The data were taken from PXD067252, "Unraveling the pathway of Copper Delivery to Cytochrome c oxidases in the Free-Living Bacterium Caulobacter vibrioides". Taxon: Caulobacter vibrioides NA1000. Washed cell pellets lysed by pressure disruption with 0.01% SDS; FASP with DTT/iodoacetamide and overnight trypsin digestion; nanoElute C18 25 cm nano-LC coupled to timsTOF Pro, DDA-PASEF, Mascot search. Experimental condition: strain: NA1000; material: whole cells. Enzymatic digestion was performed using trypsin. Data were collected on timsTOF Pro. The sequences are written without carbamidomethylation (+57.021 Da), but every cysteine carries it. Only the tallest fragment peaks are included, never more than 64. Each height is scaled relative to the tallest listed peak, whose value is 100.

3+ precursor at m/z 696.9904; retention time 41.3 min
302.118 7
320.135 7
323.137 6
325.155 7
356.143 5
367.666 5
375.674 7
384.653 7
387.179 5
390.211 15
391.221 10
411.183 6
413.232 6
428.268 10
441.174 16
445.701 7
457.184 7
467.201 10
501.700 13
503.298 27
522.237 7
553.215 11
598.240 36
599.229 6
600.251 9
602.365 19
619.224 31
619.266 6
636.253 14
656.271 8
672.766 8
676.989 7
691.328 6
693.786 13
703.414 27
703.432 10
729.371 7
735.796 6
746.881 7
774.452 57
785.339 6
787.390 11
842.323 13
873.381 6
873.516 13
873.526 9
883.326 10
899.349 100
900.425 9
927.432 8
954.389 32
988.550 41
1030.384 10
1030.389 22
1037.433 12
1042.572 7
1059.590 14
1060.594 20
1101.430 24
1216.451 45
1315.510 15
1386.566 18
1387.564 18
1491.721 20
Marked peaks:
y3 +WGK	390.211
y4 +L	503.298
y5 +V	602.365
y6 +T	703.414
y7 +A	774.452
y8 +V	873.516
y9 +D	988.550
y10 +A	1059.590
y14	1491.721
b5	467.201
b6 +M	598.240
b8 +PM(+15.99)	842.323
b9 +G	899.349
b10 +M	1030.389
b11 +A	1101.430
b12 +D	1216.451
b13 +V	1315.510
b14 +A	1386.566
b14++	693.786
y10-NH3	1042.572
b9-H2O++	441.174
b11-CH4SO	1037.433
b15-NH3++	735.796
b16-NH3++	785.339
precursor-NH3+++	691.328
internal PM(+15.99)G	302.118
internal PM(+15.99)GMAD	619.224
b14 iso1	1387.564
Peptide: SGHQGMPM(+15.99)GMADVATVLWGK
Match confidence: 95%
Formula: C89H141N25O27S3; Monoisotopic mass: 2087.9591 Da; Precursor mass error: -4.6 ppm; Bond coverage: 12 of 19; Protein match: Transketolase (CCNA_03735, A0A0H3CFS6); Species: Caulobacter vibrioides; Observed mass: 2087.949 Da